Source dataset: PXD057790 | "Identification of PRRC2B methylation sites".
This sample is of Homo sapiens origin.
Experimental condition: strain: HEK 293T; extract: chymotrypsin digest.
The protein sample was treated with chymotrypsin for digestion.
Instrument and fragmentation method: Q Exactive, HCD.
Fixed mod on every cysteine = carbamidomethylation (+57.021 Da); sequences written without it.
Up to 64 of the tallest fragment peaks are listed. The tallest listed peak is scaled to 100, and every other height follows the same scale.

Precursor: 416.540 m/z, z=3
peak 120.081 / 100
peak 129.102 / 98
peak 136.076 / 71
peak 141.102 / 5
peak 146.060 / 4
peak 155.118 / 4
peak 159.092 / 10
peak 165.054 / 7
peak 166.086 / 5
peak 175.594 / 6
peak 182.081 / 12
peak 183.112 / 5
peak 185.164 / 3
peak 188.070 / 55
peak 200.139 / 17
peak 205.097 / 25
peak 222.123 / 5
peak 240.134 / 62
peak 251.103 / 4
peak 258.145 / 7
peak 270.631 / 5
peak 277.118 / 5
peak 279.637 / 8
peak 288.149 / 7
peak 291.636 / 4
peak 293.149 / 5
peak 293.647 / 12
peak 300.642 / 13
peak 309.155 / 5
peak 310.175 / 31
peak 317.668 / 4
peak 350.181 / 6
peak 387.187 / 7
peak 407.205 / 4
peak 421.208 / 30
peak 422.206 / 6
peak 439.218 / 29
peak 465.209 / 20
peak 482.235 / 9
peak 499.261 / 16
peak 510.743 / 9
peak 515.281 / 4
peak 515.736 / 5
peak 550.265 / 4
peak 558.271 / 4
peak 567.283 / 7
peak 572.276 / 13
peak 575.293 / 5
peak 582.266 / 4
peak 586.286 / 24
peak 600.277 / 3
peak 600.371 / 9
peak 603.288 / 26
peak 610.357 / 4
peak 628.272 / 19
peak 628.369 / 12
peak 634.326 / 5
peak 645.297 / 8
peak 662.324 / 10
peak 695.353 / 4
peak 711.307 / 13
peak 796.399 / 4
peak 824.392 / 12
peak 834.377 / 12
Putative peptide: NLRDYFEKY, high, 99%
Explained intensity: 50%
Cleavages seen: 7 of 8
Protein: Heterogeneous nuclear ribonucleoprotein A3 (HNRNPA3, P51991)
Protein positions: 141-149
Precursor neutral mass: 1246.598 Da
Explained peaks: [(120.081, "imm. F"), (136.076, "imm. Y"), (240.134, "int. EK-H2O"), (310.175, "y2"), (421.208, "y3-H2O"), (439.218, "y3"), (586.286, "y4"), (200.139, "a2"), (499.261, "b4"), (182.081, "y1"), (293.647, "y4²⁺"), (662.324, "b5"), (510.743, "y7²⁺"), (482.235, "b4-NH3"), (645.297, "b5-NH3"), (567.283, "y8²⁺"), (258.145, "int. EK"), (293.149, "y2-NH3"), (634.326, "a5"), (277.118, "int. FE"), (582.266, "int. RDYF")]